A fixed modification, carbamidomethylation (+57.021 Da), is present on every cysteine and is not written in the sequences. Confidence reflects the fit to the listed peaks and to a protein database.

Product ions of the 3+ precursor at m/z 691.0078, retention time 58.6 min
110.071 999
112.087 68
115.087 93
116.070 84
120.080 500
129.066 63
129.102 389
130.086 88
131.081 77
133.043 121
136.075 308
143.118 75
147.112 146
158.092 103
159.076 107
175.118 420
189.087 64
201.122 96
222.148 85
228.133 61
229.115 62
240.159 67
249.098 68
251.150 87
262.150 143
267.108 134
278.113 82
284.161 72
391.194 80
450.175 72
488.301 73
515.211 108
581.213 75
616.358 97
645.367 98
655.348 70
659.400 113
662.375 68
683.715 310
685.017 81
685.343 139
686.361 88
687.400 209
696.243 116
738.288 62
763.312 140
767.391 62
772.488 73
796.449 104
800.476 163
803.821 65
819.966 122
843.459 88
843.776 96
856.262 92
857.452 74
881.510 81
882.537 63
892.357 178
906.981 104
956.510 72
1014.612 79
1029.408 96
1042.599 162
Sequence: RAFLQAILEHEEQDESR (0.99)
Chemical formula: C88H139N27O31
Mass error: -5.5 ppm
Share of listed intensity explained: 49%
Protein: SWI/SNF-related matrix-associated actin-dependent regulator of chromatin subfamily A member 4 (SMARCA4, P51532)
Position in protein: 1244-1260
Organism: Homo sapiens
Precursor neutral mass: 2070.002 Da
Stretches of unproven order: R1-L4, L8-E9, E12-D14
Peak annotations:
| m/z | ion |
|---|---|
| 110.071 | immonium H |
| 112.087 | immonium R-NH3 |
| 120.080 | immonium F |
| 158.092 | y1-NH3 |
| 175.118 | y1 |
| 249.098 | internal EH-H2O |
| 262.150 | y2 |
| 267.108 | internal EH |
| 391.194 | y3 |
| 488.301 | b4 |
| 515.211 | y8 2+ |
| 616.358 | b5 |
| 659.400 | a6 |
| 685.017 | p-H2O 3+ |
| 685.343 | p-NH3 3+ |
| 687.400 | b6 |
| 763.312 | y6 |
| 800.476 | b7 |
| 892.357 | y7 |
| 1014.612 | a9 |
| 1029.408 | y8 |
| 1042.599 | b9 |

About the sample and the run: This one is from Homo sapiens. Proteins were digested with trypsin. Spectra were acquired by HCD fragmentation; the instrument was Q Exactive.